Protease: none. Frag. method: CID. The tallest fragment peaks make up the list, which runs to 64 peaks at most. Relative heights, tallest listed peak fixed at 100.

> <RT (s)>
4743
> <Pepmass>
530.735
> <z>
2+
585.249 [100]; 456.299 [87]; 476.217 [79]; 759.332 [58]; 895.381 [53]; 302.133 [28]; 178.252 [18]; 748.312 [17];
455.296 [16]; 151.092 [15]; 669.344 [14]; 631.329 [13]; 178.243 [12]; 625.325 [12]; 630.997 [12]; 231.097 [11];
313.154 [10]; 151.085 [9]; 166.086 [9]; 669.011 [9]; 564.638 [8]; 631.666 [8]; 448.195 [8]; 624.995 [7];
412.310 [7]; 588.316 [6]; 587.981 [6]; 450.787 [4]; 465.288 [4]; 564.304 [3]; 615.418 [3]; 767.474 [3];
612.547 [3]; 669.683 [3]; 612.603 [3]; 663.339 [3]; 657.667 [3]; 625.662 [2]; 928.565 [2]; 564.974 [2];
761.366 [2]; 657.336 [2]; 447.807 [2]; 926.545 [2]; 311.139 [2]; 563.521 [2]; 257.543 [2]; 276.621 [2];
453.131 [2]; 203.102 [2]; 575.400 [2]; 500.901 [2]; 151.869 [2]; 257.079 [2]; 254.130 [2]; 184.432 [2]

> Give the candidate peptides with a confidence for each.
TEAPGEYFF
Estimated confidence: high

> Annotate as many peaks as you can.
y1 166.086
a2 203.102
b2 231.097
b3 302.133
int YF 311.139
y2 313.154
y3 476.217
b6 585.249
b7 748.312
y6 759.332
b8 895.381

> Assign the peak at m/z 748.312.
At m/z 748.312: b7, corresponding to the first 7 residues (TEAPGEY), charge 1+.

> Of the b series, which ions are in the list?
b2, b3, b6, b7 and b8.